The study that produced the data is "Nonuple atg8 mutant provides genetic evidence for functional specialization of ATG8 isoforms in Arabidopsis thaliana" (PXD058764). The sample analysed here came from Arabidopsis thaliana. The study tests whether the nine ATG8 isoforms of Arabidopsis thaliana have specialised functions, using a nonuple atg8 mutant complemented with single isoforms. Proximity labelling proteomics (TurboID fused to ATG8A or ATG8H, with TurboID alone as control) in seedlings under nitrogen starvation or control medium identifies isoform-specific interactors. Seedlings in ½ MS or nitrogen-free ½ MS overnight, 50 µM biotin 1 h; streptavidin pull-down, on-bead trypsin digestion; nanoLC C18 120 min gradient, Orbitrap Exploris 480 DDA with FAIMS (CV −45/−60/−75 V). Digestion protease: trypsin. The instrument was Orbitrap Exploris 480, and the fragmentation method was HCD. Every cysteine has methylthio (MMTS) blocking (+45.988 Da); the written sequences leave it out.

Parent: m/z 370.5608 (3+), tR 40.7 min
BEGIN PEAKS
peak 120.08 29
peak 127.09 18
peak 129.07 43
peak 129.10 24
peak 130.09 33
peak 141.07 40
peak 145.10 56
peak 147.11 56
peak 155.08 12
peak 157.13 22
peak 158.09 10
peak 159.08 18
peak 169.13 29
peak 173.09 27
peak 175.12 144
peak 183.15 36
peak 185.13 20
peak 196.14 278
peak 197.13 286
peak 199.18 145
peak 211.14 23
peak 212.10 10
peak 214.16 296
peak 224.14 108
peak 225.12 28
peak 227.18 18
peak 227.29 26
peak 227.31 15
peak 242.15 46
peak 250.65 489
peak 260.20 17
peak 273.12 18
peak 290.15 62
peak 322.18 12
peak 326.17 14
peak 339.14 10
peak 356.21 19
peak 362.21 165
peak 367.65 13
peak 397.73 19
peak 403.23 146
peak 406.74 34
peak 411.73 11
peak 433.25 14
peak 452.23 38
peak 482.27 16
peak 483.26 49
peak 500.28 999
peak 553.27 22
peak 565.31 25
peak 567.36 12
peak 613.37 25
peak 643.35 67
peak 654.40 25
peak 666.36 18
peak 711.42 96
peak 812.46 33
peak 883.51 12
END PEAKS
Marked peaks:
| m/z | ion |
|---|---|
| 129.10 | y(1)-H2O |
| 130.09 | y(1)-NH3 |
| 147.11 | y(1) |
| 199.18 | a(2) |
| 227.18 | b(2) |
| 260.20 | y(2) |
| 356.21 | y(7)(2+) |
| 397.73 | y(8)-H2O(2+) |
| 406.74 | y(8)(2+) |
| 433.25 | y(9)-H2O(2+) |
| 567.36 | y(5) |
| 654.40 | y(6) |
| 711.42 | y(7) |
| 812.46 | y(8) |
| 883.51 | y(9) |
Potential peptides: {"LIATGSGHLIK": "90%"}
Mods: none
Theoretical neutral mass: 1108.6604 Da
Matched intensity: 13%
Bond coverage: 7 of 10
Order not shown by the fragments: G7-L9